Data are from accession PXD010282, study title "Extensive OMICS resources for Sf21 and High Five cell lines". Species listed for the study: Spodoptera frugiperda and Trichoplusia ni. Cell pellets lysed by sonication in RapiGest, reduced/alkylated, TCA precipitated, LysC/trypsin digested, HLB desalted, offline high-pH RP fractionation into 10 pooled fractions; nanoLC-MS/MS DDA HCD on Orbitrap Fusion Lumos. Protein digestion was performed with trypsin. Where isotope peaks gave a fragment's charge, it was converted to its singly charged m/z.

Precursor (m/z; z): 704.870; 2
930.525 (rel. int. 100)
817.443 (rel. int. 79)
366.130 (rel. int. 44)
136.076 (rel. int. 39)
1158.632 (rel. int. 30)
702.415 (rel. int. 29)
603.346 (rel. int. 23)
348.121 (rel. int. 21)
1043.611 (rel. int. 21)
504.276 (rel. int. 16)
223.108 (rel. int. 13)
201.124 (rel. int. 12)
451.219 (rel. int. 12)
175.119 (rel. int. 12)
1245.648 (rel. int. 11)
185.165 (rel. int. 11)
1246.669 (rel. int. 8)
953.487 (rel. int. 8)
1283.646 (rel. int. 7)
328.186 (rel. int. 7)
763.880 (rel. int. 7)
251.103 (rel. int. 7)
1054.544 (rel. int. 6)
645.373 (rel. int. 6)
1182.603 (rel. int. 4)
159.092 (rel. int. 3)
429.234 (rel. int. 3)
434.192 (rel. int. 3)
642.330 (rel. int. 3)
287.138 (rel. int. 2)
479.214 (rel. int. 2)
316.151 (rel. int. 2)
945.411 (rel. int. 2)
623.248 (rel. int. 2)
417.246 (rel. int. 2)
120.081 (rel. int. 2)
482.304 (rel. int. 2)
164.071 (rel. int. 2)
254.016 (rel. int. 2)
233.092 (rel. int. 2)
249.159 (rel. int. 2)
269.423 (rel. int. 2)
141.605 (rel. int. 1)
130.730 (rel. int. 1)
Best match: YSDILDVVSIER (firm, 99%)
Modifications: none | Chemical formula: C62H101N15O22 | Explained intensity: 83% | Backbone bonds with an ion: 9 of 11 | Protein: Uncharacterized protein LOC113505539 (LOC113505539, A0A7E5WUZ4) | Order taken from the database: Y1-S2, I10-E11
Assigned peaks: 136.076 imm(Y) | 175.119 y1 | 201.124 internal SI | 223.108 a2 | 233.092 b2-18 | 251.103 b2 | 287.138 y2-17 | 316.151 internal SDI | 328.186 internal LDV | 348.121 b3-18 | 366.130 b3 | 417.246 y3 | 429.234 internal SDIL | 451.219 a4 | 479.214 b4 | 504.276 y4 | 603.346 y5 | 702.415 y6 | 817.443 y7 | 930.525 y8 | 1043.611 y9 | 1158.632 y10